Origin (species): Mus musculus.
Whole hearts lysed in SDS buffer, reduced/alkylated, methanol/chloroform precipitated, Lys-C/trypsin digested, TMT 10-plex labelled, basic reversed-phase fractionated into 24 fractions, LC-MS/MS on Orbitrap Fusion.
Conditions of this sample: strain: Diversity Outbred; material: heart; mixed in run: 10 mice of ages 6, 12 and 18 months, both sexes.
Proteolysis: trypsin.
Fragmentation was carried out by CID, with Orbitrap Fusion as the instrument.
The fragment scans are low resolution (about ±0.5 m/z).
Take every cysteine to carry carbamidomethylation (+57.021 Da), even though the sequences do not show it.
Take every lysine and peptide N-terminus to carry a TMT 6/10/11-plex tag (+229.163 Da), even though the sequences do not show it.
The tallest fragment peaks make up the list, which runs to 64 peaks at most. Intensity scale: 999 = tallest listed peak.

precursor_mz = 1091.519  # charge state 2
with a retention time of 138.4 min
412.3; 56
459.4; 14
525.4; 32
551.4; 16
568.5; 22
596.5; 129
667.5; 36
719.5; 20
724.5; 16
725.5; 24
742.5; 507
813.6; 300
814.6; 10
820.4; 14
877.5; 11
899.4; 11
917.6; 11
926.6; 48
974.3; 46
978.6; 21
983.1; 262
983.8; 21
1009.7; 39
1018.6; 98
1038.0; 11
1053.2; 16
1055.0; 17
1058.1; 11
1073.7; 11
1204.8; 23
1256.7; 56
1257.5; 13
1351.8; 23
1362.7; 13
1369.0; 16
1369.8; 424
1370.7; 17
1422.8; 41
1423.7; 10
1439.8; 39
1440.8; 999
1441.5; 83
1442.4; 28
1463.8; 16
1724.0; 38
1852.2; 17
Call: MNEDTGTDYLAPWQLAQ [99%]
Mods: only the fixed ones | Explained intensity: 70% | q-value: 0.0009 | Taxon: Mus musculus | Cleavage: one end was not made by the enzyme | Order not fixed by the main ion series: M1-D4, T5-T7, D8-Y9, P12-W13, Q14-Q17
Peaks accounted for: 459.4 is y4; 719.5 is b4; 724.5 is y6-H2O; 725.5 is y6-NH3; 742.5 is y6; 813.6 is y7; 814.6 is y7 13C; 926.6 is y8; 978.6 is b7; 1204.8 is y10; 1256.7 is b9; 1257.5 is b9 13C; 1351.8 is b10-H2O; 1369.8 is b10; 1370.7 is b10 13C; 1422.8 is b11-H2O; 1440.8 is b11; 1724.0 is b13